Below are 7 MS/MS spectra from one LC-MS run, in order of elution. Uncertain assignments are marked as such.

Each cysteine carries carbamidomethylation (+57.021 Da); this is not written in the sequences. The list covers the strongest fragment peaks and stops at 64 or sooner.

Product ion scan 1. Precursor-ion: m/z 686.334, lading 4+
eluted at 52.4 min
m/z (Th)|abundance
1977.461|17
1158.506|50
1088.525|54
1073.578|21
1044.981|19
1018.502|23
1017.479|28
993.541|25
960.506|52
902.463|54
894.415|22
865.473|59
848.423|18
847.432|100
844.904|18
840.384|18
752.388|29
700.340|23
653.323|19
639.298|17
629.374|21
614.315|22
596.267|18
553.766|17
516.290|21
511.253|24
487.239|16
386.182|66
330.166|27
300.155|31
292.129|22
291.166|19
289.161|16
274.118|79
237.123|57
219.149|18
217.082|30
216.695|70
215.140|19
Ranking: {"GSFVTYNGKVHYYHADSGELQVNR with an M+1 precursor": "80%", "GSFVTYN(+0.98)GKVHYYHADSGELQVNR": "10%"}
Peak identities (first sequence): y2+ at 289.16; y4+ at 516.29; y5+ at 629.37; y8+ at 902.46; y9+ at 1017.48; y10+ at 1088.53; y14++ at 844.90; y15++ at 894.42; b3+ at 292.13; b3-H2O+ at 274.12; int GEL at 300.16; int FVTY at 511.25

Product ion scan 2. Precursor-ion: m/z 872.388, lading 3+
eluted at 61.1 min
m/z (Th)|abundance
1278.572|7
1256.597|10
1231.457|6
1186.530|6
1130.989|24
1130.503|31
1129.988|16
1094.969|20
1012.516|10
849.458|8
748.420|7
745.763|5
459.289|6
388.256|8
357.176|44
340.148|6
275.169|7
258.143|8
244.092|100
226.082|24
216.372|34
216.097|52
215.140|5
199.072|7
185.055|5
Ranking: {"NEIASESYDEAKDEYTSTTALQK with a sodium ion in place of a proton (+21.982 Da) (unlocalised)": "40%"}
Peak identities: y2+ at 275.17; y3+ at 388.26; y4+ at 459.29; y7+ at 748.42; y8+ at 849.46; y9+ at 1012.52; y11+ at 1256.60; y20++ at 1129.99; y21++ at 1186.53; b2+ at 244.09; b3+ at 357.18; b11+ at 1231.46; y2-NH3+ at 258.14; b2-H2O+ at 226.08; b3-NH3+ at 340.15; a2+ at 216.10

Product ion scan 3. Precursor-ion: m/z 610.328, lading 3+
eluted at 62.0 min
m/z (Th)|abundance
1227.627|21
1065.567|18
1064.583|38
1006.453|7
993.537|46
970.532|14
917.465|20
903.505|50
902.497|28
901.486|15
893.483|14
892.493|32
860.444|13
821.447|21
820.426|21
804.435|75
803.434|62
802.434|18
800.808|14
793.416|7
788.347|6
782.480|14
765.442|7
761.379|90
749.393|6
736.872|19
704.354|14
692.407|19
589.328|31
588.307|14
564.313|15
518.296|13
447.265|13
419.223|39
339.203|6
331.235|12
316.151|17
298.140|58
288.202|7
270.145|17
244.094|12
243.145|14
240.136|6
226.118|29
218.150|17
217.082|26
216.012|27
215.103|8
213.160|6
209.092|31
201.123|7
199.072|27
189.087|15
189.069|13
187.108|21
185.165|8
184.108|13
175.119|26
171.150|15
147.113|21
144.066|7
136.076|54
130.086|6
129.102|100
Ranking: {"NKLSSAYATAEKEFLR with an M+1 precursor": "99%"}
Peak identities: y1+ at 175.12; y2+ at 288.20; y4+ at 564.31; y5+ at 692.41; y6+ at 821.45; y7+ at 892.49; y8+ at 993.54; y9+ at 1064.58; y10+ at 1227.63; y13++ at 736.87; y14++ at 793.42; b2+ at 243.15; y6-H2O+ at 803.43; y6-NH3+ at 804.44; b2-NH3+ at 226.12; b3-NH3+ at 339.20; int KEFL at 518.30; imm(Y) at 136.08

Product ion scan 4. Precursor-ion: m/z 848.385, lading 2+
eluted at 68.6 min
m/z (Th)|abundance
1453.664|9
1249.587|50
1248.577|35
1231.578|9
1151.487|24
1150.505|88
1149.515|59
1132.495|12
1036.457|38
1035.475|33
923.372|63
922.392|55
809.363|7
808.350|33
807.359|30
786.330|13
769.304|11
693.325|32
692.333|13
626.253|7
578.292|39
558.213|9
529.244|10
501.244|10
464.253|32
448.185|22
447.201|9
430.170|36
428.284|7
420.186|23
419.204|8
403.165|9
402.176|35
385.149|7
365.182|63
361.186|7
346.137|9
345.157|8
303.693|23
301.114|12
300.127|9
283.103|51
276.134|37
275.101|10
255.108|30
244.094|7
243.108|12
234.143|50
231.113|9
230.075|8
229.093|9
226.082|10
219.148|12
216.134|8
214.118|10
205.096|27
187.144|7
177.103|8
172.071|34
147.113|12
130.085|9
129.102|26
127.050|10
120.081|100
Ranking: {"GN(+0.98)AGFVNLDDNNVMSK": "25%", "GNAGFVNLDDN(+0.98)NVMSK": "20%", "GNAGFVN(+0.98)LDDNNVMSK": "5%"}
Peak identities (first sequence): y1+ at 147.11; y2+ at 234.14; y3+ at 365.18; y4+ at 464.25; y5+ at 578.29; y6+ at 692.33; y7+ at 807.36; y8+ at 922.39; y9+ at 1035.48; y10+ at 1149.52; y11+ at 1248.58; b3+ at 244.09; b4+ at 301.11; b5+ at 448.19; y1-H2O+ at 129.10; y1-NH3+ at 130.09; y2-H2O+ at 216.13; y10-NH3+ at 1132.50; y11-NH3+ at 1231.58; b3-H2O+ at 226.08; b4-H2O+ at 283.10; b5-H2O+ at 430.17; b6-H2O+ at 529.24; a5+ at 420.19; int GF-CO at 177.10; int GF at 205.10; int VN at 214.12; int NN at 229.09; int DN at 230.08; int AGF at 276.13; int NVM at 345.16; int FVN at 361.19; imm(F) at 120.08; y11+ M+1 at 1249.59

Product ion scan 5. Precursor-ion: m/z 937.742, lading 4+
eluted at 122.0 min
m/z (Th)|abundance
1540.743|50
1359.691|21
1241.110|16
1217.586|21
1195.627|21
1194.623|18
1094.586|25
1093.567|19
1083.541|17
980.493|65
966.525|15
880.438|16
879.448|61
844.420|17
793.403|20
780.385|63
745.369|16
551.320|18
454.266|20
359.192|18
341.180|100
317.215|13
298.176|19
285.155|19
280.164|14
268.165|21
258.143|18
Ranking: {"SVATIYPTVVGQVLNDGATYKNNFTLTVNDAYGIK with an M+1 precursor": "75%"}
Peak identities: y3+ at 317.22; y5+ at 551.32; y7+ at 780.39; y8+ at 879.45; y9+ at 980.49; y10+ at 1093.57; y11+ at 1194.62; y23+++ at 844.42; b3+ at 258.14; b4+ at 359.19; b4-H2O+ at 341.18; b5-H2O+ at 454.27; int VGQ at 285.16; y11+ M+1 at 1195.63

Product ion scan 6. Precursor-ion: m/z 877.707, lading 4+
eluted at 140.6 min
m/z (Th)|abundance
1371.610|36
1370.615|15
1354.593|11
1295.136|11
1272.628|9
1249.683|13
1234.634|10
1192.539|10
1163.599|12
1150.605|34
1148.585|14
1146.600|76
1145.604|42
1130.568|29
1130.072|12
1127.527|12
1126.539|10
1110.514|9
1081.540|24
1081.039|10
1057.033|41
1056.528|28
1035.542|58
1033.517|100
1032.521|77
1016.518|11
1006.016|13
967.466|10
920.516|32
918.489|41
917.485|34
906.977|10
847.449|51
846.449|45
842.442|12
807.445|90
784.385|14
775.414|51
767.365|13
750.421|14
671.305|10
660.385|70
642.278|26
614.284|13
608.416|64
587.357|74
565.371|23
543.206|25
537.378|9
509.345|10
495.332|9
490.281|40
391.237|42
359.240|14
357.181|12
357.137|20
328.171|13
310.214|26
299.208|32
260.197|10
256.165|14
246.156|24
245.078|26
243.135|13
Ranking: {"AKVPVIPGSDGEVFTAQEALEIAQDIGYPVMLK and a sodium ion in place of a proton (+21.982 Da), position not fixed by the fragments": "90%"}
Peak identities: y2+ at 260.20; y3+ at 391.24; y5+ at 587.36; y6+ at 750.42; y7+ at 807.45; y8+ at 920.52; y9+ at 1035.54; y10+ at 1163.60; y11+ at 1234.63; y18++ at 1006.02; y19++ at 1056.53; y20++ at 1130.07; y23++ at 1272.63; b3+ at 299.21; b5+ at 495.33; b6+ at 608.42; b12+ at 1150.61; b13+ at 1249.68; b20++ at 1016.52; b21++ at 1081.04; y10-H2O+ at 1145.60; y10-NH3+ at 1146.60; int PVI at 310.21; int PVM at 328.17; int PGSD at 357.14; int PGSDGE at 543.21; y19++ M+1 at 1057.03; b21++ M+1 at 1081.54; y20++ M+1 at 1130.57

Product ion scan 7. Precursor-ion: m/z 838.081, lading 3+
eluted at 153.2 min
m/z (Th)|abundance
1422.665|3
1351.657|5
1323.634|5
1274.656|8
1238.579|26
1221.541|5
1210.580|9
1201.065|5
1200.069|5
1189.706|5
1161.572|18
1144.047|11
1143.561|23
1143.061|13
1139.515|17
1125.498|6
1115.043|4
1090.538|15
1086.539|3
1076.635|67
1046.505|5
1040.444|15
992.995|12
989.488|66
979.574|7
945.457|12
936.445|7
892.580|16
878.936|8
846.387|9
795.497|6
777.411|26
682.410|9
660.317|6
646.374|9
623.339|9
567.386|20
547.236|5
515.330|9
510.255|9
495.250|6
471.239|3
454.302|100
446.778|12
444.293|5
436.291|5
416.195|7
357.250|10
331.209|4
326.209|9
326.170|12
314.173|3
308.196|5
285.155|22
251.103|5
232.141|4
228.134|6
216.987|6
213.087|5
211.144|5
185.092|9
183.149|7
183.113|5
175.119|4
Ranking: {"INGGWLDFDVVIATPDMMAIVGR + a sodium ion in place of a proton (+21.982 Da) (site open)": "90%"}
Peak identities: y1+ at 175.12; y2+ at 232.14; y3+ at 331.21; y4+ at 444.29; y5+ at 515.33; y6+ at 646.37; y7+ at 777.41; y9+ at 989.49; y9++ at 495.25; y10+ at 1090.54; y11+ at 1161.57; y12+ at 1274.66; y16++ at 878.94; y17++ at 936.45; y18++ at 993.00; y21++ at 1143.06; y22++ at 1200.07; b2+ at 228.13; b3+ at 285.16; b9+ at 1040.44; b10+ at 1139.52; b11+ at 1238.58; b12+ at 1351.66; y11-H2O+ at 1143.56; b11-NH3+ at 1221.54; a11+ at 1210.58; int PD-CO at 185.09; int PD at 213.09

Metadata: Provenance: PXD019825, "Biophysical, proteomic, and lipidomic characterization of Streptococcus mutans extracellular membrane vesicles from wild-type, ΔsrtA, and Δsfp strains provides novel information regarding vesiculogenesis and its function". Sample species: Streptococcus mutans serotype C. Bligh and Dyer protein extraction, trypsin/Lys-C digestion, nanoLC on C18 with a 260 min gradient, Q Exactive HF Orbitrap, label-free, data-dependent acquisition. Sample conditions: material: cytoplasmic membrane; medium: Terleckyj defined medium; genotype: srtA deletion. The peptides come from proteins digested with trypsin. Spectrometer: Q Exactive HF.